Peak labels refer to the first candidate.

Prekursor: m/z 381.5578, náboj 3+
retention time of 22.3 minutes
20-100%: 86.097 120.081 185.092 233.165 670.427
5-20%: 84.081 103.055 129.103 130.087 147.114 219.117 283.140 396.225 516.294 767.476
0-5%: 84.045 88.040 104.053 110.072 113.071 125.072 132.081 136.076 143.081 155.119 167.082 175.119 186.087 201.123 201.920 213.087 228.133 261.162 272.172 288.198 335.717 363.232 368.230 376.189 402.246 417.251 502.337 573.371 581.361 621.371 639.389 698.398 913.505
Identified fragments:
y1	147.114
y4	502.337
y5	573.371
y6	670.427
y6^2	335.717
y7	767.476
b2	261.162
b3	376.189
y1-H2O	129.103
y1-NH3	130.087
a2	233.165
int. DP-CO	185.092
int. AN	186.087
int. DP	213.087
int. NL	228.133
int. PAN	283.140
int. PANL	396.225
int. PPANLK	621.371
immonium K-NH3	84.081
immonium L/I	86.097
immonium D	88.040
immonium F	120.081
Match: FLDPPANLKK
Match confidence: 0.99
Modified residues: none | Formula: C54H87N13O14 | Error: +1.8 ppm | Intensity explained: 82% | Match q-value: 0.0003 | From protein: Methylenetetrahydrofolate dehydrogenase [NAD(+)] (SMACR_00239, A0A8S9A912) | Position in protein: 186-195 | Protein's organism: Sordaria macrospora | Observed mass: 1141.652 Da | Residues whose order the peaks leave open: F1-L2, N7-K9

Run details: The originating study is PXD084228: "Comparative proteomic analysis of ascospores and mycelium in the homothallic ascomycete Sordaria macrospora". Sample organism: Sordaria macrospora. The sample: genotype: wild type; medium: SWG medium. The digestion used trypsin. Setup: Q Exactive HF, HCD.